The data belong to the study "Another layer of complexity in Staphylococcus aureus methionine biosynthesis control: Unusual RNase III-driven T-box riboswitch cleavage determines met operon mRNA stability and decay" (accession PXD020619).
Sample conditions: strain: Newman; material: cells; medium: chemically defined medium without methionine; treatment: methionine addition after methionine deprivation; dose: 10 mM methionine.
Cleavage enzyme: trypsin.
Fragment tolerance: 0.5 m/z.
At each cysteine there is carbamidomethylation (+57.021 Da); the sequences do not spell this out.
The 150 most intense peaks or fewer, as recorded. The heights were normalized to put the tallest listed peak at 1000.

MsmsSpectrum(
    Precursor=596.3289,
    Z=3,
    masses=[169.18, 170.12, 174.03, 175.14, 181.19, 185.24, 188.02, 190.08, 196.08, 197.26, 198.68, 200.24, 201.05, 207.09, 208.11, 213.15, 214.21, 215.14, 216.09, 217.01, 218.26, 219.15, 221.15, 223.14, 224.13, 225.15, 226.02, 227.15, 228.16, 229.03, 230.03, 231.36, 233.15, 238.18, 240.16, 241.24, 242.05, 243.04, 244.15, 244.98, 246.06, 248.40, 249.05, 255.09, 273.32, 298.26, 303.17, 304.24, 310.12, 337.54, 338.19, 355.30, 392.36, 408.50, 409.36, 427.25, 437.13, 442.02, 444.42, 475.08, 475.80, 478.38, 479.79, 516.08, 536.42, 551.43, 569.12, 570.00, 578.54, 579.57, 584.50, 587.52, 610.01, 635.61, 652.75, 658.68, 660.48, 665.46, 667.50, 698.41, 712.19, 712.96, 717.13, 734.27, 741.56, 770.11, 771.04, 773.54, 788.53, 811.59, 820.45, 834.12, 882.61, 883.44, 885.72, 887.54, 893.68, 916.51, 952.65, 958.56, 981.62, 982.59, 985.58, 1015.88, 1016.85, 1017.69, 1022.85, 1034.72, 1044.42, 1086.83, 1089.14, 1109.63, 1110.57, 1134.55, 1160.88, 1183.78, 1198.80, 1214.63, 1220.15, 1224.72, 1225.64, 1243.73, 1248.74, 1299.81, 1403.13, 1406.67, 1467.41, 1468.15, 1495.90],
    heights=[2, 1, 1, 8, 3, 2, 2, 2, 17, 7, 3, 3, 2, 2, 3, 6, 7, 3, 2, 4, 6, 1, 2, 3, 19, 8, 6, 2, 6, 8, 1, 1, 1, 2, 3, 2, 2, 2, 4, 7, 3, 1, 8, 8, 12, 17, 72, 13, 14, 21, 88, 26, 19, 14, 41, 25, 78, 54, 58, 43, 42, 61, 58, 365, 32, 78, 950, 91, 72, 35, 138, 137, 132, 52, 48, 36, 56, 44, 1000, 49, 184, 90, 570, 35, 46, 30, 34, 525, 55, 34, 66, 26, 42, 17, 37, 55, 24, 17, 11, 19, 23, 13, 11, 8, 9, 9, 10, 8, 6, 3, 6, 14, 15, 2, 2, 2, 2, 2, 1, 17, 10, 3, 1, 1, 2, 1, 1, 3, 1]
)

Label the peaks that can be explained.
{"303.17": "y2+", "338.19": "b3-NH3+", "355.30": "b3+", "442.02": "b8-H2O++", "444.42": "y7++", "478.38": "y12+++", "479.79": "y8++", "516.08": "y13+++", "536.42": "y9++", "551.43": "b5-H2O+", "569.12": "b5+", "570.00": "b5+ isotope", "610.01": "y10++", "660.48": "y5+", "667.50": "y11++", "698.41": "b6-H2O+", "717.13": "y12++", "773.54": "y13++", "788.53": "y6+", "882.61": "b8-H2O+", "883.44": "b8-H2O+ isotope", "887.54": "y7+", "981.62": "b9-H2O+", "982.59": "b9-H2O+ isotope"}

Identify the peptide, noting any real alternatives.
* QLLVDM[Oxidation]IAVQDLEKR (prob. 0.99)

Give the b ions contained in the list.
b3 and b5.

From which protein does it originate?
3-hexulose-6-phosphate synthase (SAV0570, Q99W39), residues 105 to 119.

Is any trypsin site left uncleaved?
Missed sites: 1, after K14.